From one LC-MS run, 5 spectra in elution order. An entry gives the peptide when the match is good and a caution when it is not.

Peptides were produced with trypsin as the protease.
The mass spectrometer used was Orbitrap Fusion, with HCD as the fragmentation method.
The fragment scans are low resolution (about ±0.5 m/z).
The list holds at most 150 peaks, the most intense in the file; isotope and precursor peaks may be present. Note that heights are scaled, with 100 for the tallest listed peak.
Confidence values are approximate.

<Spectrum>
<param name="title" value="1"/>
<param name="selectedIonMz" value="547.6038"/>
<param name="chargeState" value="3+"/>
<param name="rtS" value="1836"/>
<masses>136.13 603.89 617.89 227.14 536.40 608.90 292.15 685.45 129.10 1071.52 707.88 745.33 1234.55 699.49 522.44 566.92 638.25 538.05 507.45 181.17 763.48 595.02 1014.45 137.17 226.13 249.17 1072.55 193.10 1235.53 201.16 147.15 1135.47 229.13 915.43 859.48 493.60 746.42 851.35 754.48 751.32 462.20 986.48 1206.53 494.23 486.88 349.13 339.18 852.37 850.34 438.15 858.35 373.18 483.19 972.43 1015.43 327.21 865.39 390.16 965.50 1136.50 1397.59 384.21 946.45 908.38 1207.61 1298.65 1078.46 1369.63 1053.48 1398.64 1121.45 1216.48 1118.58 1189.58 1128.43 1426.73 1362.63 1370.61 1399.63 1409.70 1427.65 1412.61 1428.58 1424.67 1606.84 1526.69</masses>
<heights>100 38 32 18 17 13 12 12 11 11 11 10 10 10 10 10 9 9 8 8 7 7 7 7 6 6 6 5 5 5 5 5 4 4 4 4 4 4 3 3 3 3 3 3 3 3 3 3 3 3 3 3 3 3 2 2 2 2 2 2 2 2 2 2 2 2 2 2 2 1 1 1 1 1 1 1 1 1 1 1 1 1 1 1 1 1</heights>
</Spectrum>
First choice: TRKEN[Deamidated]DLGVGYYQP [0.90]
Molecular formula: C72H109N19O25; Cleavages seen: 8 of 13
Labelled peaks:
136.13  immonium Y
226.13  y2-H2O
227.14  y2-NH3
373.18  b6²⁺
390.16  y3-NH3
536.40  b10²⁺
608.90  b11-H2O²⁺
617.89  b11²⁺
699.49  b12²⁺
745.33  b6
746.42  b6+i
754.48  b13-H2O²⁺
763.48  b13²⁺
858.35  b7
915.43  b8
1014.45  b9
1015.43  b9+i
1071.52  b10
1072.55  b10+i
1234.55  b11
1235.53  b11+i
1397.59  b12
1398.64  b12+i

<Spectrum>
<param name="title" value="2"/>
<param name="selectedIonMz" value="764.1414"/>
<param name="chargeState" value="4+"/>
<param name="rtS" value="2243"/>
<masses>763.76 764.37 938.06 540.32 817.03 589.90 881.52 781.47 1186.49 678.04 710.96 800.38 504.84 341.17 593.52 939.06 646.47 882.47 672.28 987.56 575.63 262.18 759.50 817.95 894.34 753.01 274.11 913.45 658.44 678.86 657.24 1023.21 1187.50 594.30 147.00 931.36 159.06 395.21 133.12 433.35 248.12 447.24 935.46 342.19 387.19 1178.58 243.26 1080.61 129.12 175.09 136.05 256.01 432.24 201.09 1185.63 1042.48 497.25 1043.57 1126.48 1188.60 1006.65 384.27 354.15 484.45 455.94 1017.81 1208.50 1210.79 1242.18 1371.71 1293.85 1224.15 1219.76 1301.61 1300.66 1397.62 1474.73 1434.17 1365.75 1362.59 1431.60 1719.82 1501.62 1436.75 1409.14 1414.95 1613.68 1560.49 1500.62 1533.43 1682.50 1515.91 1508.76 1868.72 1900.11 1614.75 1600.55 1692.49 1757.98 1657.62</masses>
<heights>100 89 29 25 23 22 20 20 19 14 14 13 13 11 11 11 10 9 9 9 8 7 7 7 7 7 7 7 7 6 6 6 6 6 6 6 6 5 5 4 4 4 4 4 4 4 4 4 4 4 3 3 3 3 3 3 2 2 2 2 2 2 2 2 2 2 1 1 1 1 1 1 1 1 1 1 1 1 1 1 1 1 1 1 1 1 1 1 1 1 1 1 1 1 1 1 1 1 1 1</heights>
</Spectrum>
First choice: ADWQVRHDAVLEAGGLHIIGTERHESR picked at isotope +1 [0.90]
Molecular formula: C131H206N44O41; Cleavages seen: 13 of 26
Labelled peaks:
159.06  immonium W
175.09  y1
262.18  y2
447.24  b7²⁺
504.84  b8²⁺
540.32  b9²⁺
589.90  b10²⁺
646.47  b11²⁺
657.24  b18³⁺
710.96  b12²⁺
753.01  y13²⁺
759.50  precursor-H2O⁴⁺
781.47  y14²⁺
817.03  y15²⁺
881.52  y16²⁺
894.34  y24³⁺
931.36  b25³⁺
938.06  y17²⁺
987.56  y18²⁺
1023.21  y19²⁺
1080.61  y20²⁺
1178.58  b10
1434.17  y25²⁺
1474.73  b13-NH3

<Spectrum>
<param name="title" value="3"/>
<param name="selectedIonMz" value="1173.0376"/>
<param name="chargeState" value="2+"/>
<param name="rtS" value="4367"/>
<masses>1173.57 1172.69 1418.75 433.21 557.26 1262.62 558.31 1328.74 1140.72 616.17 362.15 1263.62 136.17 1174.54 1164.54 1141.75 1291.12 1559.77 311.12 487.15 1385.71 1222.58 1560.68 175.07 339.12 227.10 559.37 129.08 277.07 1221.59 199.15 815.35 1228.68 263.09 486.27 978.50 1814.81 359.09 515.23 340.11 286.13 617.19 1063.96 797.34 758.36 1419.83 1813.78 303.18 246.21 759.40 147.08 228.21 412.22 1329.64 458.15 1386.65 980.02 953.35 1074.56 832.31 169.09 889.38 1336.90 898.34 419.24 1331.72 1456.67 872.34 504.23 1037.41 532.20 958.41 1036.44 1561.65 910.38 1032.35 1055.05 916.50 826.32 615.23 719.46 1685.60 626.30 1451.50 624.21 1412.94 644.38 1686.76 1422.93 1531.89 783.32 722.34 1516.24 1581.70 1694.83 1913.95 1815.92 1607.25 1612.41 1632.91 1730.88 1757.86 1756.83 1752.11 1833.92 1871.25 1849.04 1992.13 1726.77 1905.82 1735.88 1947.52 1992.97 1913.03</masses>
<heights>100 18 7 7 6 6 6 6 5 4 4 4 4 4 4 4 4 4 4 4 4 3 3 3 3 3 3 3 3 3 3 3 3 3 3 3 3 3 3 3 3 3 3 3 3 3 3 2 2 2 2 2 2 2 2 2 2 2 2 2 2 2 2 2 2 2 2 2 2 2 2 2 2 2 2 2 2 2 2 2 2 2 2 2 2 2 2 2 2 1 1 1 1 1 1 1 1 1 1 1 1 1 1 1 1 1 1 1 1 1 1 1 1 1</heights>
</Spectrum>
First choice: FDVAVGANDAYGQYDEN[Deamidated]LVQR [0.80] / FDVAVGANDAYGQ[Deamidated]YDENLVQR [0.15]
The doubt is over which residue is modified.
Labelled peaks (top candidate):
136.17  immonium Y
175.07  y1
263.09  b2
303.18  y2
362.15  b3
433.21  b4
504.23  a5
515.23  y4
532.20  b5
872.34  b9-NH3
889.38  b9
1037.41  y8
1222.58  y10
1385.71  y11
1386.65  y11+i
1456.67  y12
1685.60  y14
1686.76  y14+i
1756.83  y15
1757.86  y15+i
1813.78  y16
1814.81  y16+i
1913.03  y17

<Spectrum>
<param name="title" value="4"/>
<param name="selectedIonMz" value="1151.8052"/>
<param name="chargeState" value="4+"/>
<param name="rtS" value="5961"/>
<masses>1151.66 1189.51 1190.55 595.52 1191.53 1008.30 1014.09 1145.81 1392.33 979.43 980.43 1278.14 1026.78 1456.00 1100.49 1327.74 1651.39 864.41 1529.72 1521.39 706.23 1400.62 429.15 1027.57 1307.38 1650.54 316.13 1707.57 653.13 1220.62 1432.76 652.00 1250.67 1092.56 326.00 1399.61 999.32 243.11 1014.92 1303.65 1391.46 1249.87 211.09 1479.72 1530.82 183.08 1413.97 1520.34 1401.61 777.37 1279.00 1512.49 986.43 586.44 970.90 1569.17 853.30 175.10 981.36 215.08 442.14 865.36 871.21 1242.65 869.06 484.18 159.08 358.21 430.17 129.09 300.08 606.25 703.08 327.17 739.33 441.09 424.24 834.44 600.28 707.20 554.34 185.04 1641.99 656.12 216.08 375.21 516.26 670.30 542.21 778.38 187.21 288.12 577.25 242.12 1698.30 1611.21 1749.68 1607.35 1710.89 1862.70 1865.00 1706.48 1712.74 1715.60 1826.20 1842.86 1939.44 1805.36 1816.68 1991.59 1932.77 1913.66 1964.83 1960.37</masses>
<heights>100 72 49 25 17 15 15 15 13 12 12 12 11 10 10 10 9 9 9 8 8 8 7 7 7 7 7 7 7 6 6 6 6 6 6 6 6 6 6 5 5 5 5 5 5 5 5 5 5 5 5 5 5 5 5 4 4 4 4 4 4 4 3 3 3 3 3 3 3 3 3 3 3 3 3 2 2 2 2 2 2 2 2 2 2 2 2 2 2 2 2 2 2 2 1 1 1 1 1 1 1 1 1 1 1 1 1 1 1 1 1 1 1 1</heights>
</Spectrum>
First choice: ELLLSGM[Oxidation]PEIDVNDWIKNTEYTSGYEREDPVIQFVTGSSR [0.30]
Labelled peaks:
159.08  immonium W
215.08  a2
243.11  b2
429.15  b8²⁺
595.52  b6-H2O or y11²⁺
606.25  y6
864.41  y8-NH3
865.36  y8-NH3+i
986.43  b9
1014.09  y18²⁺
1100.49  b28³⁺
1145.81  y20²⁺
1400.62  b36³⁺
1650.54  b28²⁺
1707.57  b29²⁺

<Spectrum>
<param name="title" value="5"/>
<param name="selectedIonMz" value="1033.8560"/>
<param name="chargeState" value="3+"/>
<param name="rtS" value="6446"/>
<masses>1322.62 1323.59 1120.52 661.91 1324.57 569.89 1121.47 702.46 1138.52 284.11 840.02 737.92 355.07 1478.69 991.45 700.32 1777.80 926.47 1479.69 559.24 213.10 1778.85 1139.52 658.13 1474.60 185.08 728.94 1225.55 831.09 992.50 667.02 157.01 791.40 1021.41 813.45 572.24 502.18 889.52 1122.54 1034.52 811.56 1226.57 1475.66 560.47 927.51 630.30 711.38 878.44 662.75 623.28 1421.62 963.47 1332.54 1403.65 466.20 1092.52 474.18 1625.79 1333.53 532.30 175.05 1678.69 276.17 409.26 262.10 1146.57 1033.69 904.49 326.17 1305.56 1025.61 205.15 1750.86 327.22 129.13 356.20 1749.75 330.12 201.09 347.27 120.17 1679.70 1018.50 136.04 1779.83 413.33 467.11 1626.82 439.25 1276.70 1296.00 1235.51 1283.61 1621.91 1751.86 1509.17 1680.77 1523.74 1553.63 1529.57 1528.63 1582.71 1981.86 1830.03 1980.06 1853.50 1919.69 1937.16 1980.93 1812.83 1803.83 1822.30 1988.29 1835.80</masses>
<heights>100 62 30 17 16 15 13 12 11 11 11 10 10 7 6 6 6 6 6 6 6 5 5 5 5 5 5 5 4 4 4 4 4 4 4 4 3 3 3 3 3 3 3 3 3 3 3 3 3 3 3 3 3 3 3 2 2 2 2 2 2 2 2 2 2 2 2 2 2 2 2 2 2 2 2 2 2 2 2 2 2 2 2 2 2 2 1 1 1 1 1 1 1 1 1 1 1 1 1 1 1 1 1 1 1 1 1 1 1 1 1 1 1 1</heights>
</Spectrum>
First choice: VGDK[Trimethyl]TTFSLEPDAAFGVPSPDLIQYFSR [0.80]
Labelled peaks:
175.05  y1
262.10  y2
409.26  y3
569.89  y9²⁺
572.24  y4
661.91  y11²⁺
667.02  b12²⁺
700.32  y5
702.46  b13²⁺
711.38  y12²⁺
728.94  b14-H2O²⁺
737.92  b14²⁺
791.40  b7
811.56  b15²⁺
840.02  b16²⁺ or y15-H2O²⁺
878.44  b8
889.52  b17²⁺
926.47  y7
927.51  y7+i
963.47  a9
991.45  b9
992.50  b9+i
1092.52  a10
1120.52  b10
1138.52  y9
1139.52  y9+i
1225.55  y10
1226.57  y10+i
1322.62  y11
1323.59  y11+i
1332.54  b12
1333.53  b12+i
1421.62  y12
1474.60  b14
1475.66  b14+i
1478.69  y13
1479.69  y13+i
1625.79  y14
1626.82  y14+i
1678.69  b16
1679.70  b16+i
1777.80  b17
1778.85  b17+i